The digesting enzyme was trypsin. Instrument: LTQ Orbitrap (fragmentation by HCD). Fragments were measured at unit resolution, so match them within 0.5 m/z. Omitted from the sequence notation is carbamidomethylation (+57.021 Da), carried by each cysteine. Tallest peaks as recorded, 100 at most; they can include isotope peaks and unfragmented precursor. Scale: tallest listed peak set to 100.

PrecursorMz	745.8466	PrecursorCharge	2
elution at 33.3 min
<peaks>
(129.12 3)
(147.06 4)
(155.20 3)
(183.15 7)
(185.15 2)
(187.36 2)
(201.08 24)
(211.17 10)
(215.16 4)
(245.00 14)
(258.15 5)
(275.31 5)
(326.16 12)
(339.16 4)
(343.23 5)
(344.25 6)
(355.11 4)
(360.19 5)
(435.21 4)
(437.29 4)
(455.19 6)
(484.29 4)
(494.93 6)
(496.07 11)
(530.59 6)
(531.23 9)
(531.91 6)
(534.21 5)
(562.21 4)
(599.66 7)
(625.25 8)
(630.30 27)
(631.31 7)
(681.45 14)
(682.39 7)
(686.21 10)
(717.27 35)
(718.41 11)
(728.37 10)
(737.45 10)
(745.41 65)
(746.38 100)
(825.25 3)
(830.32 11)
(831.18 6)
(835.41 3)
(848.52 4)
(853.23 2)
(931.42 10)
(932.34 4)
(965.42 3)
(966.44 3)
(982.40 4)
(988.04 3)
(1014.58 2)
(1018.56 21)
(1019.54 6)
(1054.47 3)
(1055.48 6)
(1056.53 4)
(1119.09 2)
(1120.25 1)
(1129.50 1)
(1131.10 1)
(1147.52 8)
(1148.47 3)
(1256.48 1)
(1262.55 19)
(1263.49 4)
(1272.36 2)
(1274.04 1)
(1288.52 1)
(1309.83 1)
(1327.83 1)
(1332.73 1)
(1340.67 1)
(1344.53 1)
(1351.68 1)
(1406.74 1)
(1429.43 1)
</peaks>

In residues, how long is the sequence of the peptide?
13 residues.

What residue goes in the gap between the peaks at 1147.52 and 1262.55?
Measured gap 115.03 versus residue mass 115.03: a match to aspartate (D).

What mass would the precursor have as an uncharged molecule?
1489.679 Da. Working: subtract the proton mass 1.00728 from the m/z, then multiply by 2.

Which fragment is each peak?
y1 +K 147.06
y2 +Q 275.31
y5 +PEE 630.30
y6 +S 717.27
y7 +L 830.32
y8 +T 931.42
y9 +S 1018.56
y10 +E 1147.52
y11 +D 1262.55
y12 2+ +V 681.45
b3 +EVD 344.25
b12 1344.53
y1-H2O 129.12
y2-NH3 258.15
y10-H2O 1129.50
b2-H2O 211.17
b3-H2O 326.16
b4-H2O 455.19
a2 201.08
y5 13C 631.31
y6 13C 718.41
y7 13C 831.18
y8 13C 932.34
y9 13C 1019.54
y10 13C 1148.47
y11 13C 1263.49

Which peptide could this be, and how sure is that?
EVDESTLSPEEQK [near certain]

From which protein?
Splicing factor 3B subunit 1 (sf3b1, F1QQZ1), residues 492 to 504.